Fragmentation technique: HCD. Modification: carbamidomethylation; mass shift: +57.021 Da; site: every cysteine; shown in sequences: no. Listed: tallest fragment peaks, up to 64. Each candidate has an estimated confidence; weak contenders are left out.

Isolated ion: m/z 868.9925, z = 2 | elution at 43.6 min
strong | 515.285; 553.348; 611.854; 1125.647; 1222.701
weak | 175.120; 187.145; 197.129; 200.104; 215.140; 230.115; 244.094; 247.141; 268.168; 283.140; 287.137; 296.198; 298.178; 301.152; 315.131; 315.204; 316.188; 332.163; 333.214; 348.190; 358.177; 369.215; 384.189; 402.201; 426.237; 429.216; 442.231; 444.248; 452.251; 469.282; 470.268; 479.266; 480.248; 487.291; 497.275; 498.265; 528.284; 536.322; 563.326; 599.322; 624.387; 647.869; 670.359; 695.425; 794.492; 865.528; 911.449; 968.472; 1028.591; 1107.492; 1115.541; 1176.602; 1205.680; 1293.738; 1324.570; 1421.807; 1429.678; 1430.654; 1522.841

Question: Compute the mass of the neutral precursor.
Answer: 1735.970 Da, from (m/z − 1.00728) × 2.

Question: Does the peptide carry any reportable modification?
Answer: Modifications to report: none.

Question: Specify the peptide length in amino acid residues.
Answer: 17 residues long.

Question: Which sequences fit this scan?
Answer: TITQAPPYAVAAPPLAR
Assignment confidence: 99%

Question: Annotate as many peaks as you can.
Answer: 1222.701 -> y12 | 611.854 -> y12²⁺ | 553.348 -> y5 | 1125.647 -> y11 | 515.285 -> b5 | 695.425 -> y7 | 1293.738 -> y13 | 230.115 -> int TQ | 215.140 -> b2 | 794.492 -> y8 | 187.145 -> a2 | 497.275 -> b5-H2O | 301.152 -> int TQA | 624.387 -> y6 | 865.528 -> y9 | 528.284 -> int PPYAV | 444.248 -> b4 | 429.216 -> int APPY | 426.237 -> b4-H2O | 487.291 -> a5 | 599.322 -> int PPYAVA | 358.177 -> int PPY | 316.188 -> b3 | 1028.591 -> y10 | 298.178 -> b3-H2O | 536.322 -> y5-NH3 | 1205.680 -> y12-NH3 | 1522.841 -> y15 | 1421.807 -> y14 | 175.120 -> y1 | 563.326 -> y11²⁺ | 283.140 -> int TQA-H2O | 200.104 -> int QA | 197.129 -> b2-H2O | 332.163 -> int PYA

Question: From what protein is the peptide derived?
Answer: Cdc42 effector protein 4 (CDC42EP4, Q9H3Q1), residues 248 to 264.

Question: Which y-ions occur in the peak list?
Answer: y1, y5, y6, y7, y8, y9, y10, y11, y12, y13, y14 and y15.